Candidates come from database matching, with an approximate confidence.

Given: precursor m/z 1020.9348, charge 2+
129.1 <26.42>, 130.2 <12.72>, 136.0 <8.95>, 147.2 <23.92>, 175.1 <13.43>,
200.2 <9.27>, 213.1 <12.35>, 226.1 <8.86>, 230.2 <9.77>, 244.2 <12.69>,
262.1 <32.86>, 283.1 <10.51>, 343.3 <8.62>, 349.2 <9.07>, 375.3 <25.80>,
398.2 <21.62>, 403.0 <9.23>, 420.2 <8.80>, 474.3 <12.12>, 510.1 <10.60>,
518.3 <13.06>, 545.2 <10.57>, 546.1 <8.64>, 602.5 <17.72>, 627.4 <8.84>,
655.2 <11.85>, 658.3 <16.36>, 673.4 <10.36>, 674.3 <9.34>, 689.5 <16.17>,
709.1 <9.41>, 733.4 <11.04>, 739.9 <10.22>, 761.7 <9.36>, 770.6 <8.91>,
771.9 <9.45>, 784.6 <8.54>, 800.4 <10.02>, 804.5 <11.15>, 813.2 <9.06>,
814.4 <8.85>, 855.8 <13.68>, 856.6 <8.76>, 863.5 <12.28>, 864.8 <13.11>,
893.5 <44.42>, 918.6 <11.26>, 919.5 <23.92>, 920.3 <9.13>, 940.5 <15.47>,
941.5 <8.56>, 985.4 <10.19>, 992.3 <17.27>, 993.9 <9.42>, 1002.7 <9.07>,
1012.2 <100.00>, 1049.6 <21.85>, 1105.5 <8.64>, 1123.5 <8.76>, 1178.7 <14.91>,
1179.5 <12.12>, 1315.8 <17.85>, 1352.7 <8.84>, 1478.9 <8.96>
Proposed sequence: EGNDFYHEMNDSQVLDK
Estimated probability: 0.99
Also possible: none close
Formula: C86H125N23O33S | Cleavages seen: 12 of 16 | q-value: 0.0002 | Protein match: ATP synthase subunit beta (atpD, P57124) | Location: 191-207 | Observed mass: 2039.855 Da | Order not fixed by the main ion series: E1-F5
Fragment assignments: y1 at 147.2; y2 at 262.1; y3 at 375.3; y4 at 474.3; y5 at 602.5; y6 at 689.5; y7 at 804.5; y8 at 918.6; y9 at 1049.6; y10 at 1178.7; y11 at 1315.8; y11²⁺ at 658.3; y12 at 1478.9; y12²⁺ at 739.9; b7 at 863.5; b8 at 992.3; b9 at 1123.5; b11 at 1352.7; b13²⁺ at 784.6; y2-H2O at 244.2; b3-H2O at 283.1; b4-H2O at 398.2; b5-H2O at 545.2; b9-H2O at 1105.5; precursor-H2O²⁺ at 1012.2; Imm-Y at 136.0

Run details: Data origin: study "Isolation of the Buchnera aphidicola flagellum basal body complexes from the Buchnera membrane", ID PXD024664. The sample was prepared from Buchnera aphidicola str. APS (Acyrthosiphon pisum). Recorded for this sample: strain: APS (symbiont of Acyrthosiphon pisum); material: Buchnera cells isolated from pea aphids; host: Acyrthosiphon pisum line LSR1, 4th instar. The protein sample was treated with trypsin for digestion. Data were collected on Orbitrap Fusion. The fragment scans are low resolution (about ±0.5 m/z).